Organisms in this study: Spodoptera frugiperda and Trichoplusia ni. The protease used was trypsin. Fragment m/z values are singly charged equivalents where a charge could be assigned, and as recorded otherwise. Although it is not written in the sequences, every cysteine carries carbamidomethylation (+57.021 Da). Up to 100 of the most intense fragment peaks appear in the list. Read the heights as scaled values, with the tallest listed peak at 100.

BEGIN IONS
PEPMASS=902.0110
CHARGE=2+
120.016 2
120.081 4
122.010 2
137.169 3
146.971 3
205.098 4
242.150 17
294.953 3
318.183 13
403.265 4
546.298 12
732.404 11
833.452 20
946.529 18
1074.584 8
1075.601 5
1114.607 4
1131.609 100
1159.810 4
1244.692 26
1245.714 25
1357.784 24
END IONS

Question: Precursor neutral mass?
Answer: Mass (neutral) 1802.007 Da, computed as (m/z − 1.00728) × 2.

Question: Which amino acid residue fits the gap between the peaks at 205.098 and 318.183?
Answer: With a residue mass of 113.084, leucine or isoleucine (L/I) matches the gap of 113.085.

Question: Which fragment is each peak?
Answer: imm F = 120.081; b2 = 205.098; internal LQ = 242.150; b3 = 318.183; y5 = 546.298; y7 = 732.404; y8 = 833.452; y9 = 946.529; y10 = 1074.584; y11-NH3 = 1114.607; y11 = 1131.609; y12 = 1244.692; y13 = 1357.784

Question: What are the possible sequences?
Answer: GFLQLLGQLTSVGNVTR [99%]